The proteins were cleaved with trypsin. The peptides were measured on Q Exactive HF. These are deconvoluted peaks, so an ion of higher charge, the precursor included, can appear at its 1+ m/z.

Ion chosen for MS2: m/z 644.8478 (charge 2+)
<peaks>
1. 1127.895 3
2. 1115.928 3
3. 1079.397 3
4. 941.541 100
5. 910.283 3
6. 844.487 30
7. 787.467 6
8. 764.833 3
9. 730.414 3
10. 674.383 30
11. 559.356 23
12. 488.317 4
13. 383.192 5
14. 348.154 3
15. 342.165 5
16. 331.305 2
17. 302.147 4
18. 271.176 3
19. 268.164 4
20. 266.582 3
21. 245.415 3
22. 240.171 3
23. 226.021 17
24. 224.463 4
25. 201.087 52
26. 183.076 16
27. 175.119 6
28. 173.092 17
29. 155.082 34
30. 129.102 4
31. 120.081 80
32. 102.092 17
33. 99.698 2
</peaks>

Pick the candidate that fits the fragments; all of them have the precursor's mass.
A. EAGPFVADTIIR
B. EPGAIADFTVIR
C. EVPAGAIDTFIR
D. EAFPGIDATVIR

Candidate D: EAFPGIDATVIR. The counts of b and y ions that match are 3 for A, 2 for B, 1 for C and 9 for D.

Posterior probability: 99%
What each peak is:
120.081: Imm-F
155.082: int. PG
173.092: a(2)
175.119: y(1)
183.076: b(2)-H2O
201.087: b(2)
268.164: int. PGI
271.176: y(2)-NH3
302.147: int. FPG
348.154: b(3)
383.192: int. PGID
488.317: y(4)
559.356: y(5)
674.383: y(6)
787.467: y(7)
844.487: y(8)
941.541: y(9)